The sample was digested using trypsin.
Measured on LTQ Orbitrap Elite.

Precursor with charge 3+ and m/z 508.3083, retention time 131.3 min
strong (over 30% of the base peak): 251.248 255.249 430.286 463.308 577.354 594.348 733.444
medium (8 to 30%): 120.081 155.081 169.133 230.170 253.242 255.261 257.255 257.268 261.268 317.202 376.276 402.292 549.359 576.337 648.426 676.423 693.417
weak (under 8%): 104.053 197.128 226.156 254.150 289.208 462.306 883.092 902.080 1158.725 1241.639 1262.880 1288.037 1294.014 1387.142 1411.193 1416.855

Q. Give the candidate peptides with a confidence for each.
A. [TMT6plex]-SLFVGPVMSK[TMT6plex], probability 99%

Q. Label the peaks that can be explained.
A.
immonium M: 104.053
immonium F: 120.081
int(GP): 155.081
int(PV-CO): 169.133
int(PV): 197.128
whole tag: 230.170
int(VGP): 254.150
a1: 289.208
b1: 317.202
y1: 376.276
a2: 402.292
b2: 430.286
y2: 463.308
a3: 549.359
y3-H2O: 576.337
b3: 577.354
y3: 594.348
a4: 648.426
b4: 676.423
y4: 693.417
b5: 733.444